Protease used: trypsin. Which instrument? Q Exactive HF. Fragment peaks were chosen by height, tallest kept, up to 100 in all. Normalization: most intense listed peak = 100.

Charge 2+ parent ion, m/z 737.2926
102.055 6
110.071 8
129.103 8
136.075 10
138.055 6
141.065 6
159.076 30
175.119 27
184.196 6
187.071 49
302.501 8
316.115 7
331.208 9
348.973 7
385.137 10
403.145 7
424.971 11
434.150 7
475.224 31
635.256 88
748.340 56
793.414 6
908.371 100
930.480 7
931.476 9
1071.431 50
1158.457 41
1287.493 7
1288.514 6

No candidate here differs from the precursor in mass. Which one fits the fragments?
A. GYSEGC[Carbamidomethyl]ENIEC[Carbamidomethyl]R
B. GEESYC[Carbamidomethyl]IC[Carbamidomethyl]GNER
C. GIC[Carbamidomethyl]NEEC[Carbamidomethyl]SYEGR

B. b and y ions matched to peaks: 1 for A, 10 for B and 1 for C.

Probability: 99%
Explained peaks: immonium E (102.055); immonium Y (136.075); a_2 (159.076); y_1 (175.119); b_2 (187.071); b_3 (316.115); b_4-H2O (385.137); b_4 (403.145); C[Carbamidomethyl]IC[Carbamidomethyl] internal (434.150); y_4 (475.224); y_5 (635.256); y_6 (748.340); y_7 (908.371); y_8 (1071.431); y_9 (1158.457)